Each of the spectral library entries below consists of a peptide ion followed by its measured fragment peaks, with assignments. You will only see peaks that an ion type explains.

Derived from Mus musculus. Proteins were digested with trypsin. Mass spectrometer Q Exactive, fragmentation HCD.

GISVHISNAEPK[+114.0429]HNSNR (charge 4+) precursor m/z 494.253
143.118 100 a2
171.112 16 b2
175.119 6 y1
202.082 5 internal SN
223.155 14 internal HI-CO
237.134 3 internal VH
251.150 12 internal HI
273.119 5 internal SNA
306.155 13 internal SVH-H2O
314.151 7 y5 2+
324.166 39 internal SVH
340.197 6 internal PK[+114.0429]
376.194 8 y3
435.221 6 y6 2+
437.251 11 internal ISVH
475.234 5 y7-NH3 2+
476.259 2 b5-H2O
483.746 76 y7 2+
490.237 17 y4
539.262 8 y8-H2O 2+
539.933 51 y13 3+
572.952 2 y14 3+
583.789 5 y9 2+
601.966 29 y15 3+
627.296 31 y5
632.295 2 y10-NH3 2+
640.807 5 y10 2+
675.322 5 y11-H2O 2+
675.809 9 y11-NH3 2+
684.324 33 y11 2+
732.358 4 y12-NH3 2+
740.865 20 y12 2+
809.394 12 y13 2+
869.428 6 y6
966.488 34 y7
1095.536 2 y8
P(correct): 99%